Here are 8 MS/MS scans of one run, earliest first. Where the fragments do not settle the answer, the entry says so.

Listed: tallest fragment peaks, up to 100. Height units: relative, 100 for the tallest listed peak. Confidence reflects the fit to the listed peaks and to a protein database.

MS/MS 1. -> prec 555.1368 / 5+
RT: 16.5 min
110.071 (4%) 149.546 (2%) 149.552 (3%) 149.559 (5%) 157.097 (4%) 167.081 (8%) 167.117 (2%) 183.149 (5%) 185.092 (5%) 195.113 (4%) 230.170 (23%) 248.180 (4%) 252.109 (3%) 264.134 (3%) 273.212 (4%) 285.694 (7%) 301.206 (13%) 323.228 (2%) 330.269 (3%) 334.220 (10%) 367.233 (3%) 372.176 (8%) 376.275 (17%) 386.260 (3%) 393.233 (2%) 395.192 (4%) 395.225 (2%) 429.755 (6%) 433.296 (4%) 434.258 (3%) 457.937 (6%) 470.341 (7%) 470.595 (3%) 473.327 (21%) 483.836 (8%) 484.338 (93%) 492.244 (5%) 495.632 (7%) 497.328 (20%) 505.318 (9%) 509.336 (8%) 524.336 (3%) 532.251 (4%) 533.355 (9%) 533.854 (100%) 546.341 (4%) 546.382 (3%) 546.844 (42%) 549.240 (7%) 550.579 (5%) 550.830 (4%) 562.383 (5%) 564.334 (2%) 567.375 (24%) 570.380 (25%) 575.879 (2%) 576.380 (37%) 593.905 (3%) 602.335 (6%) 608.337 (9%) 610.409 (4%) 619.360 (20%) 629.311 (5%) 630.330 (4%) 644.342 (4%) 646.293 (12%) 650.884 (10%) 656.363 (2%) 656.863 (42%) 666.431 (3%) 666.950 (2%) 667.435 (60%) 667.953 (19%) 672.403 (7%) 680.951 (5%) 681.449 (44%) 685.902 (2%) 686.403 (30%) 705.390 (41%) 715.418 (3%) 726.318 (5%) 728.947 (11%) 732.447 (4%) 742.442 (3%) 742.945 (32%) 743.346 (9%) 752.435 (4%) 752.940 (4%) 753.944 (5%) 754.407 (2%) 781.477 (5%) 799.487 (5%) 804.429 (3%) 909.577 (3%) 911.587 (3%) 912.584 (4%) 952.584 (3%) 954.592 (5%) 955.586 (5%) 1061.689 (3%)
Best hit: (tmt)-APVIK(tmt)PSPLPPPAEHNPPPK(tmt) with an M+1 precursor (99%)
Mods: a TMT 6/10/11-plex tag on the N-terminus, a TMT 6/10/11-plex tag on K5 and a TMT 6/10/11-plex tag on K20
From protein: ATP citrate synthase (CTHT_0015970, G0S248)
Observed mass: 2770.648 Da (M+1 peak)
Residues the ladder does not order: P2-V3, P6-S7, P8-L9, P12-H15
Ions assigned: 110.071 = Imm-H; 157.097 = int. PS-CO; 167.081 = int. PS-H2O; 167.117 = int. PP-CO; 185.092 = int. PS; 195.113 = int. PP; 230.170 = cleaved tag; 252.109 = int. HN; 273.212 = a1; 285.694 = y3++; 301.206 = b1; 334.220 = y4++; 376.275 = y1; 395.192 = int. PPAE; 395.225 = int. PSPL; 470.595 = y11+++; 473.327 = y2; 484.338 = b5++; 492.244 = int. PPPAE; 497.328 = b3; 532.251 = int. PPAEH; 549.240 = int. PAEHN; 567.375 = b7-H2O++; 570.380 = y3; 576.380 = b7++; 608.337 = y9++; 610.409 = b4; 646.293 = int. PPAEHN; 656.863 = y10++; 667.435 = y4; 681.449 = b9++; 705.390 = y11++; 781.477 = y5

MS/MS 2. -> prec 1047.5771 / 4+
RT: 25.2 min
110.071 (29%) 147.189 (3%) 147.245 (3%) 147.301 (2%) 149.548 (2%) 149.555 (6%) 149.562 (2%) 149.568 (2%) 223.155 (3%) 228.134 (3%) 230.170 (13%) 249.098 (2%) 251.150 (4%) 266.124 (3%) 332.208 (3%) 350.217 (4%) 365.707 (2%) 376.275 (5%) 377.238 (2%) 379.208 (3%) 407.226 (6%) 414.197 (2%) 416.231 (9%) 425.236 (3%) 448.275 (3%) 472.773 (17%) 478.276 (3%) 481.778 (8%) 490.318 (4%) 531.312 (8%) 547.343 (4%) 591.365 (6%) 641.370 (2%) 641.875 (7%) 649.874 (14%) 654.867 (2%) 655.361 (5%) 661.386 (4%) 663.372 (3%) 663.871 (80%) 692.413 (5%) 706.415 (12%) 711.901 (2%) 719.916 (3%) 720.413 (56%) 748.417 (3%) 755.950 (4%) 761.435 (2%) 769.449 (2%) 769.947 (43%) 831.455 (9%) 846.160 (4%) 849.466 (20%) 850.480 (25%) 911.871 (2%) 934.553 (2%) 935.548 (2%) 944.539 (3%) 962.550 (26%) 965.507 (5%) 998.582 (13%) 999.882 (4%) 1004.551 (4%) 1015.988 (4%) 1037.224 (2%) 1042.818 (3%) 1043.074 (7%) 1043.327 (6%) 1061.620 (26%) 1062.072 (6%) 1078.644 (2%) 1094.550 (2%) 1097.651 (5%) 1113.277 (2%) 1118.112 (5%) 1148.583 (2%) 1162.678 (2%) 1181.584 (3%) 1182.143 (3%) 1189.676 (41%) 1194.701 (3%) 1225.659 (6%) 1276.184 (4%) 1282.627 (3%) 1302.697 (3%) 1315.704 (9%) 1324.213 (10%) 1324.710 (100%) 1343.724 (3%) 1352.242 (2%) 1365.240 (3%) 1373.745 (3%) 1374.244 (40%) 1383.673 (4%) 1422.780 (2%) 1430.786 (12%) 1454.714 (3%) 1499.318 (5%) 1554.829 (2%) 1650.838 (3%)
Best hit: (tmt)-FAVNSTIVQHIVPTSQINK(tmt)PVATTSEDGTTTNK(tmt) with an M+1 precursor (99%)
Mods: a TMT 6/10/11-plex tag on the N-terminus, a TMT 6/10/11-plex tag on K19 and a TMT 6/10/11-plex tag on K33
From protein: Putative dynein light chain protein (CTHT_0045940, G0S9H8)
Observed mass: 4186.279 Da (M+1 peak)
Residues the ladder does not order: I17-N18, P20-V21, G28-T29
Ions assigned: 110.071 = Imm-H; 223.155 = int. HI-CO; 228.134 = int. VQ; 230.170 = cleaved tag; 251.150 = int. HI; 266.124 = int. QH; 350.217 = int. HIV; 376.275 = y1; 377.238 = b1; 379.208 = int. QHI; 414.197 = int. PTSQ; 448.275 = b2; 478.276 = int. IVQH; 490.318 = y2; 547.343 = b3; 591.365 = y3; 654.867 = b10-H2O++; 655.361 = b10-NH3++; 661.386 = b4; 663.871 = b10++; 692.413 = y4; 711.901 = b11-NH3++; 720.413 = b11++; 748.417 = b5; 761.435 = b12-NH3++; 769.947 = b12++; 831.455 = b6-H2O; 846.160 = b19+++; 849.466 = b6; 850.480 = y6; 934.553 = a7; 935.548 = a7 iso1; 944.539 = b7-H2O; 962.550 = b7; 965.507 = y7; 999.882 = y24+++; 1004.551 = y15++; 1042.818 = precursor-H2O++++; 1043.074 = precursor-NH3++++; 1043.327 = precursor-NH3++++ iso1; 1061.620 = b8; 1094.550 = y8; 1113.277 = y27+++; 1118.112 = y17++; 1181.584 = y9; 1182.143 = y18++; 1189.676 = b9; 1225.659 = y19++; 1276.184 = y20++; 1282.627 = y10; 1315.704 = y21-H2O++; 1324.710 = y21++; 1365.240 = y22-H2O++; 1374.244 = y22++; 1383.673 = y11; 1422.780 = b11-NH3; 1430.786 = y23++; 1454.714 = y12; 1499.318 = y24++; 1554.829 = y25-NH3++; 1650.838 = y14

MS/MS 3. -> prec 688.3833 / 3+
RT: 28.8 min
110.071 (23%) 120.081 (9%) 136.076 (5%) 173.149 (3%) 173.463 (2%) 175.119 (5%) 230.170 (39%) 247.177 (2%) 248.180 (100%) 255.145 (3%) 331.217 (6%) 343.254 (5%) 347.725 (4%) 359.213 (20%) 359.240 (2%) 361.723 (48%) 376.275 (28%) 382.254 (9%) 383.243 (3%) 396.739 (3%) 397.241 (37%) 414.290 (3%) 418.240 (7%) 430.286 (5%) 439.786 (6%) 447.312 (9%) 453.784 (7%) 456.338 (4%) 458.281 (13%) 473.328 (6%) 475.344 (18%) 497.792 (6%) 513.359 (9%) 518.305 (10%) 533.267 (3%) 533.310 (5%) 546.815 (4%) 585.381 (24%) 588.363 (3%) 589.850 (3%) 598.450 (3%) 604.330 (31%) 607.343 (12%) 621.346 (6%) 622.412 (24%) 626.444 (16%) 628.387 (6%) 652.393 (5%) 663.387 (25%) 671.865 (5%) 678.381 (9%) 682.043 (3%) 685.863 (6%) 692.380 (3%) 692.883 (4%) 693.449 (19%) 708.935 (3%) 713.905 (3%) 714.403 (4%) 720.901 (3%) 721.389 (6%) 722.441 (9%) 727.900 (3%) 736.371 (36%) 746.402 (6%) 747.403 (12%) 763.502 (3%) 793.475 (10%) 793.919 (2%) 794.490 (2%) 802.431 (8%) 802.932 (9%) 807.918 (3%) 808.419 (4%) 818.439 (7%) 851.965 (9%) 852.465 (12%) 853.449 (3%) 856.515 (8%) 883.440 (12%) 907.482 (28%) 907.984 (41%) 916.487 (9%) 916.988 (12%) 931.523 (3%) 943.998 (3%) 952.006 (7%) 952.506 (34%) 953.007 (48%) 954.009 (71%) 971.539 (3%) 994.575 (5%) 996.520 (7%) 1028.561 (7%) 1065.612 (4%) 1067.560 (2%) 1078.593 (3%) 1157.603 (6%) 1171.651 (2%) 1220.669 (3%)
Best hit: (tmt)-LLEHAIEGDYAFVK(tmt) (90%)
Mods: a TMT 6/10/11-plex tag on the N-terminus and a TMT 6/10/11-plex tag on K14
From protein: Succinyl-CoA:3-ketoacid-coenzyme A transferase (CTHT_0017510, G0S2K1)
Observed mass: 2062.128 Da
Residues the ladder does not order: none
Ions assigned: 110.071 = Imm-H; 120.081 = Imm-F; 136.076 = Imm-Y; 230.170 = cleaved tag; 343.254 = b1; 361.723 = b4++; 376.275 = y1; 397.241 = b5++; 453.784 = b6++; 456.338 = b2; 475.344 = y2; 518.305 = b7++; 546.815 = b8++; 585.381 = b3; 604.330 = b9++; 622.412 = y3; 685.863 = b10++; 693.449 = y4; 722.441 = b4; 793.475 = b5; 856.515 = y5; 971.539 = y6; 1028.561 = y7; 1157.603 = y8

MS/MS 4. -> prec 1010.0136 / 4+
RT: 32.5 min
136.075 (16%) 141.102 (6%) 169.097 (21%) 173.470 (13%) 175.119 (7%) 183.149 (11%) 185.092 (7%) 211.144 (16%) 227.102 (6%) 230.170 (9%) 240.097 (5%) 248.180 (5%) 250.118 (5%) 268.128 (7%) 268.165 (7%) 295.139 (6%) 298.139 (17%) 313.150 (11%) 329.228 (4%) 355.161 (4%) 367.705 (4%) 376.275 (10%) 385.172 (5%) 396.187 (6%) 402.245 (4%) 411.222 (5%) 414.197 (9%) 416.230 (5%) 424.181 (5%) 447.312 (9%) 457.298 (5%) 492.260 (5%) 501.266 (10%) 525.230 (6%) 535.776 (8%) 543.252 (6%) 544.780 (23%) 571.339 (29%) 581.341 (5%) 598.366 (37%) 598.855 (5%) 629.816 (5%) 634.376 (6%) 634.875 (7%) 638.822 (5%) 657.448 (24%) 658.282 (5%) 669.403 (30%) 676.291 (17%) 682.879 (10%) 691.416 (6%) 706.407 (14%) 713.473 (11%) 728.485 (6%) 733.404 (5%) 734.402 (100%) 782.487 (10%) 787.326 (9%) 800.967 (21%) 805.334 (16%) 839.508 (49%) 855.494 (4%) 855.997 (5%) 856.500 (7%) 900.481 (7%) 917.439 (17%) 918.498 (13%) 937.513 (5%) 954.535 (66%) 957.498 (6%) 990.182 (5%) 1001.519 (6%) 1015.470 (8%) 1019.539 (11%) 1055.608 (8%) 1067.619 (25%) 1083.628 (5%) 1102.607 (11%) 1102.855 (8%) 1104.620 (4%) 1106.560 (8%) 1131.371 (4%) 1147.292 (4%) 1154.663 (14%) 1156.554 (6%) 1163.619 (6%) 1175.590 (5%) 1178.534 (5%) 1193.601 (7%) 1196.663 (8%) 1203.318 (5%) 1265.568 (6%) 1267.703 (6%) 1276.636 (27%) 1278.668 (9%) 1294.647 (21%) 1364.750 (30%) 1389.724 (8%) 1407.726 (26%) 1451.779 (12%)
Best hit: (tmt)-NLNYPSTSSTIPSQTFDEPLYSPAELN(deam)GLAPVNLR with an M+1 precursor (90%)
Mods: a TMT 6/10/11-plex tag on the N-terminus and deamidation on N27
From protein: methylcrotonoyl-CoA carboxylase (CTHT_0013320, G0S1E6)
Observed mass: 4036.025 Da (M+1 peak)
Residues the ladder does not order: N1-L2, P5-T7, P12-Y21, P31-V32, N33-L34
Ions assigned: 136.075 = Imm-Y; 141.102 = int. PA-CO; 169.097 = int. PA; 175.119 = y1; 183.149 = int. IP-CO; 185.092 = int. PS; 211.144 = int. IP; 227.102 = int. EP; 230.170 = cleaved tag; 268.165 = int. APV; 295.139 = int. PSQ-H2O; 298.139 = int. PAE; 313.150 = int. PSQ; 385.172 = int. SPAE; 402.245 = y3; 411.222 = int. PAEL; 414.197 = int. PSQT; 457.298 = b2; 571.339 = b3; 581.341 = y5-NH3; 598.366 = y5; 669.403 = y6; 676.291 = int. PSQTFD; 682.879 = y13++; 706.407 = a4; 734.402 = b4; 782.487 = y7; 839.508 = y8; 900.481 = b6-H2O; 937.513 = y9-NH3; 954.535 = y9; 1001.519 = b7-H2O; 1019.539 = b7; 1067.619 = y10; 1106.560 = b8; 1175.590 = b9-H2O; 1193.601 = b9; 1196.663 = y11; 1267.703 = y12; 1276.636 = b10-H2O; 1294.647 = b10; 1364.750 = y13; 1389.724 = b11-H2O; 1407.726 = b11; 1451.779 = y14

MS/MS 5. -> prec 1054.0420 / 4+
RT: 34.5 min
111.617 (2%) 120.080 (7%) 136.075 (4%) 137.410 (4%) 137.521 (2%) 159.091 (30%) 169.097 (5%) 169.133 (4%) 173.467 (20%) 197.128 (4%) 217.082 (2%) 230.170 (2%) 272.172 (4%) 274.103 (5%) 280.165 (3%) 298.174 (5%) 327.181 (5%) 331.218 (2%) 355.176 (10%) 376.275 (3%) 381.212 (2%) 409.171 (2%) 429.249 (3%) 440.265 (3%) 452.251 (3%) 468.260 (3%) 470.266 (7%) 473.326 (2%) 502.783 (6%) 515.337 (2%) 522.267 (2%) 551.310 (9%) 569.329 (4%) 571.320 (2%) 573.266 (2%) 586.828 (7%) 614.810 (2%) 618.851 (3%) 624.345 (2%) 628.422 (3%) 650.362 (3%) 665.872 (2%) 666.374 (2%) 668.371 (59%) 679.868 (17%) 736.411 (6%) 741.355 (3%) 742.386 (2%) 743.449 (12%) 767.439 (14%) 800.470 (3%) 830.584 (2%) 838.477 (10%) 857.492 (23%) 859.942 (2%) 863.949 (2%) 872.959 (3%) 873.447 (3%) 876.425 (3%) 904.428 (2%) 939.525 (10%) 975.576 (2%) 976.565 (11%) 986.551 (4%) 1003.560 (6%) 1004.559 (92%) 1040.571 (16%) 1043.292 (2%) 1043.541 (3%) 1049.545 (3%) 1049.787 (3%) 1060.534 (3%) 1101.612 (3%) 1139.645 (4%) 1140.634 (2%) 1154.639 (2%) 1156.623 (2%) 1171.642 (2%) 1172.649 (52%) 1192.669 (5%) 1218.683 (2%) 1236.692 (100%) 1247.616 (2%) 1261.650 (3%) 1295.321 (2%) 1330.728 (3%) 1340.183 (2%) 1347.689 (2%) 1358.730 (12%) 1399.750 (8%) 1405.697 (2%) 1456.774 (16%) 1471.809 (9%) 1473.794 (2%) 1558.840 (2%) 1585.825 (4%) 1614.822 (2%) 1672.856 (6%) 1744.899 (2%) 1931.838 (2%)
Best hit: (tmt)-TPAENMIGLFVMNAQSDDQVRDLFSEEDK(tmt)PK(tmt) with an M+1 precursor (90%)
Mods: a TMT 6/10/11-plex tag on the N-terminus, a TMT 6/10/11-plex tag on K29 and a TMT 6/10/11-plex tag on K31
From protein: DUF2433 domain-containing protein (CTHT_0043510, G0S8V0)
Observed mass: 4212.139 Da (M+1 peak)
Residues the ladder does not order: P2-N5, M6-G8, F10-V11, N13-D28
Ions assigned: 120.080 = Imm-F; 230.170 = cleaved tag; 331.218 = b1; 376.275 = y1; 473.326 = y2; 742.386 = b5; 767.439 = y9-NH3++; 830.584 = y3; 1043.541 = b8; 1049.545 = precursor-NH3++++; 1049.787 = precursor-NH3++++ iso1; 1156.623 = b9; 1340.183 = y19++; 1405.697 = y20++

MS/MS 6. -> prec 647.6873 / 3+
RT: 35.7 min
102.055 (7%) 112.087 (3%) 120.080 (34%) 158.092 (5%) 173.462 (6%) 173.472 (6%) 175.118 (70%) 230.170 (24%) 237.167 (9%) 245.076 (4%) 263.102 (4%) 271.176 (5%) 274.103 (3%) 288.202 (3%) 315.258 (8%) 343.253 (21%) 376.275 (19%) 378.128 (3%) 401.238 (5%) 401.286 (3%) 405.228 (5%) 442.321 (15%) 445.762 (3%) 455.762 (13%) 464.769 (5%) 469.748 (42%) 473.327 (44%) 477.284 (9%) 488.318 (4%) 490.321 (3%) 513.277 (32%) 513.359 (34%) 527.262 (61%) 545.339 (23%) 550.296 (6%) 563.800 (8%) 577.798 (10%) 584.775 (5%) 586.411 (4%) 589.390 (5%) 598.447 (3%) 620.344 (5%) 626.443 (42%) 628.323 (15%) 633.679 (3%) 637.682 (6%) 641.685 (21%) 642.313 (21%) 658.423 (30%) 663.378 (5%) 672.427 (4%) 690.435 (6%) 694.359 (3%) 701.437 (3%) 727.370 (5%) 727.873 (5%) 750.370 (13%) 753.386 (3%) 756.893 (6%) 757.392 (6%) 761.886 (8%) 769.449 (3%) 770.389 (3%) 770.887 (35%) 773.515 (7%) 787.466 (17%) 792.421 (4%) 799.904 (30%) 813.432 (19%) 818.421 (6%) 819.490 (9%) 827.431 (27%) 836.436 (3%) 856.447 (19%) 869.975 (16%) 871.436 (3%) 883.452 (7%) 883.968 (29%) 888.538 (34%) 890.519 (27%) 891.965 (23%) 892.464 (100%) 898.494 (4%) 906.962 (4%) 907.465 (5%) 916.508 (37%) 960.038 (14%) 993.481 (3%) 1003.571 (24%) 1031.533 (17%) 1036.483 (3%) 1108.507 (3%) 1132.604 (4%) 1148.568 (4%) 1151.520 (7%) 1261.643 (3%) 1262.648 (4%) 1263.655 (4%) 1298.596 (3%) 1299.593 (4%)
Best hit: no peptide assigned
Observed mass: 1940.040 Da

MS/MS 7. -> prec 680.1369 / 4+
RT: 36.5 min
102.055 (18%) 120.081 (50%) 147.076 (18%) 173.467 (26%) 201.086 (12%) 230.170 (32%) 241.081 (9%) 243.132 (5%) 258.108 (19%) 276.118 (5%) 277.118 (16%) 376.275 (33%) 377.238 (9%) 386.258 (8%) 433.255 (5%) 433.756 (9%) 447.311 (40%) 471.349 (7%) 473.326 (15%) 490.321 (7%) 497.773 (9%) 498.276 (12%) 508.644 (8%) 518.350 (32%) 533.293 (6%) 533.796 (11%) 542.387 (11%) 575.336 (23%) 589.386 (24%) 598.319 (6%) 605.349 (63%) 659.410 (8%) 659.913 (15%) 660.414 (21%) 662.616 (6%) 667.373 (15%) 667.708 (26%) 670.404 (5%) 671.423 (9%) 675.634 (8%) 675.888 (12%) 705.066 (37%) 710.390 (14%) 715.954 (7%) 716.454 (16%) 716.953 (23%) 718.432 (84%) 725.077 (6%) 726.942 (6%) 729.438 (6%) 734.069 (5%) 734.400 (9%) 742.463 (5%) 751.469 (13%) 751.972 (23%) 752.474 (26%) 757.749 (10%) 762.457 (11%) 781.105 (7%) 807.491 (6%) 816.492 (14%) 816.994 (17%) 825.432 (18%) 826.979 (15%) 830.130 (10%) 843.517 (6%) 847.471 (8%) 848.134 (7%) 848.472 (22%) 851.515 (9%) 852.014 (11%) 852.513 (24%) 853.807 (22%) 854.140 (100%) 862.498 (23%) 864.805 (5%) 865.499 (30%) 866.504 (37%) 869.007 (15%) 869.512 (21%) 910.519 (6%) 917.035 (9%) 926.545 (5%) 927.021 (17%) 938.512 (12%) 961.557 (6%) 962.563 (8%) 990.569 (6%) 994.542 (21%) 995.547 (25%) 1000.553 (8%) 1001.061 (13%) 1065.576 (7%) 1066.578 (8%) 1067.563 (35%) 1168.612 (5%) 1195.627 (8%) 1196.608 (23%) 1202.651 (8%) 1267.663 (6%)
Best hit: (tmt)-FIDIFEAEAIK(tmt)IEEAAAK(tmt) with a sodium ion in place of a proton (+21.982 Da); the site is not settled (90%)
From protein: GMP synthase [glutamine-hydrolyzing] (CTHT_0036600, G0S7K1)
Observed mass: 2716.518 Da
Ions assigned: 102.055 = Imm-E; 120.081 = Imm-F; 230.170 = cleaved tag; 376.275 = y1; 377.238 = b1; 447.311 = y2; 490.321 = b2; 518.350 = y3; 542.387 = int. AIK(tmt); 575.336 = y12+++; 589.386 = y4; 605.349 = b3; 659.410 = y8++; 667.373 = y14+++; 667.708 = y14+++ iso1; 675.634 = precursor-H2O++++; 675.888 = precursor-NH3++++; 705.066 = y15+++; 715.954 = y9++; 718.432 = b4; 729.438 = int. K(tmt)IEE; 742.463 = y10-H2O++; 751.469 = y10++; 751.972 = y10++ iso1; 752.474 = y10++ iso2; 781.105 = y17+++; 826.979 = y11++; 847.471 = y6; 862.498 = y12++; 865.499 = b5; 927.021 = y13++; 994.542 = b6; 995.547 = b6 iso1; 1000.553 = b13++; 1001.061 = b13++ iso1; 1065.576 = b7; 1066.578 = b7 iso1

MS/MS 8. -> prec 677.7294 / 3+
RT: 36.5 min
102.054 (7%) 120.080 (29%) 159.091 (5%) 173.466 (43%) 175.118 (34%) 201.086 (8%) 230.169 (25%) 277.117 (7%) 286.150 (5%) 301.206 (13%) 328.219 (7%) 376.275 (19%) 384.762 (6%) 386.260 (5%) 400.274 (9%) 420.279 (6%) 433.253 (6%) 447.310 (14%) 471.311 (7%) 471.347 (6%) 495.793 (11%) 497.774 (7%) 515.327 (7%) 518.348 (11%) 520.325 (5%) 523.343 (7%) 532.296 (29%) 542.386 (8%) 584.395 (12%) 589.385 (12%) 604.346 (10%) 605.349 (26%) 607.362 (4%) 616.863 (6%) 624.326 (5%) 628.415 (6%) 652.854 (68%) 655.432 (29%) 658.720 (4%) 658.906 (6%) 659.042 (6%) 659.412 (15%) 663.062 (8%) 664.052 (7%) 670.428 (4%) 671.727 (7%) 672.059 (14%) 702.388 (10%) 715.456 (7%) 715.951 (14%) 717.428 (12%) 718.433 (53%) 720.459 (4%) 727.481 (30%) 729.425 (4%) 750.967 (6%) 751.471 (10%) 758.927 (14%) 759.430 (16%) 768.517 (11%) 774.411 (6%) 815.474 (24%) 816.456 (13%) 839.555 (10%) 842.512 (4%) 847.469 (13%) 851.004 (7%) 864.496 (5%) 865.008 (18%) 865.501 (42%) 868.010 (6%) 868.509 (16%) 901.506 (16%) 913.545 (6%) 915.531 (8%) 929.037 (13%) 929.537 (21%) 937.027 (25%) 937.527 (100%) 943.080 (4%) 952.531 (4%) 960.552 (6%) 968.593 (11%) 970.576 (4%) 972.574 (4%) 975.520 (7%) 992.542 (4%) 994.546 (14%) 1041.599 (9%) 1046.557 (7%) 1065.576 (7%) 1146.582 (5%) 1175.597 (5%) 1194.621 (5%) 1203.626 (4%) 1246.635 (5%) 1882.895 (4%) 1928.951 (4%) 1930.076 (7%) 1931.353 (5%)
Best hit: (tmt)-AVAIALAEAGADVLLVQR with a sodium ion in place of a proton (+21.982 Da); the site is not settled (90%)
From protein: 2-deoxy-D-gluconate 3-dehydrogenase-like protein (CTHT_0011470, G0S0W4)
Observed mass: 2030.166 Da
Ions assigned: 102.054 = Imm-E; 175.118 = y1; 230.169 = cleaved tag; 286.150 = y2-NH3; 301.206 = b1; 400.274 = b2; 471.311 = b3; 515.327 = y4; 532.296 = y10++; 584.395 = b4; 628.415 = y5; 655.432 = b5; 671.727 = precursor-H2O+++; 672.059 = precursor-NH3+++; 727.481 = y6; 768.517 = b6; 816.456 = y16++; 839.555 = b7; 847.469 = y7-NH3; 864.496 = y7; 968.593 = b8; 975.520 = y9-NH3; 992.542 = y9; 1046.557 = y10-NH3; 1175.597 = y11-NH3; 1246.635 = y12-NH3

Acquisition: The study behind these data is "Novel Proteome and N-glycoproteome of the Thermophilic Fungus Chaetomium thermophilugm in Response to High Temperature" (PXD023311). The sample comes from Thermochaetoides thermophila. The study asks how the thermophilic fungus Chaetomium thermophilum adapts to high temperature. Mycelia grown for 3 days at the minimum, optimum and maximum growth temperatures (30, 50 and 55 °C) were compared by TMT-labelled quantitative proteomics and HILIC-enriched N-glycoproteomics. Conditions of this sample: strain: CGMCC 3.17990; material: mycelium; medium: CCM medium; time: 3 days growth; temperature: 30, 50 and 55 °C mixed in one TMT set; fraction: 1. The protein sample was treated with trypsin for digestion. Spectra were recorded on Q Exactive Plus using HCD fragmentation.